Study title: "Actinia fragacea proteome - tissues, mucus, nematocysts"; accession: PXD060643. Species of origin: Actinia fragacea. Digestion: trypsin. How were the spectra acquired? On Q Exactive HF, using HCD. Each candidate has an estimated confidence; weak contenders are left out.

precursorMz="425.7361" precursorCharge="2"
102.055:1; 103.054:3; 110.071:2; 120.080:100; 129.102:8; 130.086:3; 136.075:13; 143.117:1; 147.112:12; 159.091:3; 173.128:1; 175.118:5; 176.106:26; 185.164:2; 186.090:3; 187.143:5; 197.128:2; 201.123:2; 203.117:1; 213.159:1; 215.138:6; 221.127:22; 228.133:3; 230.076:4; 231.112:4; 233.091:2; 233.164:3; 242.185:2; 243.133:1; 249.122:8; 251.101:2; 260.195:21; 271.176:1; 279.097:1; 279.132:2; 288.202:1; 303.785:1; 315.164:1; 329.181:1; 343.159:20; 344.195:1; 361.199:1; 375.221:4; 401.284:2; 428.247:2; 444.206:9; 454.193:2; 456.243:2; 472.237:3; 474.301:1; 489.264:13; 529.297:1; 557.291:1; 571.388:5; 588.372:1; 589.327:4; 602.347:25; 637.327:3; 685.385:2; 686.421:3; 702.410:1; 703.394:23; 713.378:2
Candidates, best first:
1. FTINDIK (99%)
Modifications: none
Formula: C39H63N9O12
Calculated monoisotopic mass: 849.4596 Da
Intensity explained: 73%
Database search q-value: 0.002
Protein match: beta-N-acetylhexosaminidase (LOC116300351, A0A6P8IF06)
Residues: 195-201
Precursor neutral mass: 849.458 Da
Residues whose order the peaks leave open: none
Fragment ions: 147.112 (y1+), 260.195 (y2+), 375.221 (y3+), 489.264 (y4+), 602.347 (y5+), 703.394 (y6+), 249.122 (b2+), 129.102 (y1-H2O+), 130.086 (y1-NH3+), 242.185 (y2-H2O+), 472.237 (y4-NH3+), 685.385 (y6-H2O+), 231.112 (b2-H2O+), 344.195 (b3-H2O+), 221.127 (a2+), 187.143 (internal-TI-CO), 197.128 (internal-TI-H2O), 215.138 (internal-TI), 228.133 (internal-IN), 230.076 (internal-ND), 329.181 (internal-TIN), 343.159 (internal-IND), 444.206 (internal-TIND), 456.243 (internal-INDI), 120.080 (imm(F))